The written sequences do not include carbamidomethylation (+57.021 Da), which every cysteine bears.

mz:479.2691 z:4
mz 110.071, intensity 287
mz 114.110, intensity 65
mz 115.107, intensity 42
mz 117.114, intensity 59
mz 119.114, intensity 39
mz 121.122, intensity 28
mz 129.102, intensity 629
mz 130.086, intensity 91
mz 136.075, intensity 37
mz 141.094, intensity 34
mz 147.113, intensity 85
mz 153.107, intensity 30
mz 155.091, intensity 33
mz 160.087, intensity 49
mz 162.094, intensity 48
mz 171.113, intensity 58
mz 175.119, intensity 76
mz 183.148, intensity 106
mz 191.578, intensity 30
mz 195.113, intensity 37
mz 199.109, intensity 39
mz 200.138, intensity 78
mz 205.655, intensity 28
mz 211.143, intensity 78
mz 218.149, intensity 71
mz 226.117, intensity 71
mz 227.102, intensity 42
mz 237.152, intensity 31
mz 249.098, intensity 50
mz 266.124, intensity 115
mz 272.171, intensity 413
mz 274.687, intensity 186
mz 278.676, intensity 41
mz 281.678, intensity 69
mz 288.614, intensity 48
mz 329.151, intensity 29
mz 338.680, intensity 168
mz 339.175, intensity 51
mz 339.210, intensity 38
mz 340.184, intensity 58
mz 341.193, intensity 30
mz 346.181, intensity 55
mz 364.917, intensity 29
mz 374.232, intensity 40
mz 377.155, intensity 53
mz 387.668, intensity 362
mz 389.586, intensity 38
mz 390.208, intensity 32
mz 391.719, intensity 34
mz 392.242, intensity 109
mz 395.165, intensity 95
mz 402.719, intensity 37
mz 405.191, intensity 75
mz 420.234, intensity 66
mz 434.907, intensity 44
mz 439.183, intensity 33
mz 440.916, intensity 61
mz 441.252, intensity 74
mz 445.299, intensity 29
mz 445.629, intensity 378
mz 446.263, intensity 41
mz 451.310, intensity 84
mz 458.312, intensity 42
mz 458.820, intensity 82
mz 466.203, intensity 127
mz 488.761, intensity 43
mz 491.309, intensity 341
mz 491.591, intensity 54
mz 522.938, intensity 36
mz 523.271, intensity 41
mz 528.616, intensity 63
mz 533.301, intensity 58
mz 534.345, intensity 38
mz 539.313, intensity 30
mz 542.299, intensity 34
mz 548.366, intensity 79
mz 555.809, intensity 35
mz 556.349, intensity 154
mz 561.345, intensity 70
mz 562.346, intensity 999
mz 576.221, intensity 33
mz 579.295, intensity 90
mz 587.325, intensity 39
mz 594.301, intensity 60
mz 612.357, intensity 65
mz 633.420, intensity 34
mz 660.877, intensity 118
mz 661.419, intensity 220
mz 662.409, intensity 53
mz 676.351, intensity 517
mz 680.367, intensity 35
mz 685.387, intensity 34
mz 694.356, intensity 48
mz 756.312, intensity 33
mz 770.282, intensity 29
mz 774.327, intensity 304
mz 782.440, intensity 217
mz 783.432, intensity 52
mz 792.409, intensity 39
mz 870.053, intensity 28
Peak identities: 147.11: y1 +K, 218.15: y2 +A, 556.35: y5 +PQI, 278.68: y5^2+, 685.39: y6 +E, 782.44: y7 +P, 391.72: y7^2+, 555.81: y10^2+ +EAK, 612.36: y11^2+ +L, 660.88: y12^2+ +P, 440.92: y12^3+, 266.12: b2 +HQ, 395.17: b3 +E, 466.20: b4 +A, 594.30: b5 +K, 346.18: b6^2+ +P, 402.72: b7^2+ +L, 792.41: b14^2+, 528.62: b14^3+, 129.10: y1-H2O, 130.09: y1-NH3, 200.14: y2-H2O, 539.31: y5-NH3, 249.10: b2-NH3, 377.16: b3-H2O, 340.18: int. PLE, 110.07: immonium H, 441.25: y12^3+ M+1
Matches: {"HQEAKPLEAKPEPQIAK": "highly likely"}
Elemental formula: C85H140N24O26; Calculated mass: 1913.0371 Da; Mass error: +5.3 ppm; Backbone bonds with an ion: 12 of 16; Observed mass: 1913.047 Da

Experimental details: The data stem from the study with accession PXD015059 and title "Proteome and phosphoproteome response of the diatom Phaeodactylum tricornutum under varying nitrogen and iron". Proteolytic enzyme: trypsin. Source instrument: LTQ Orbitrap Velos.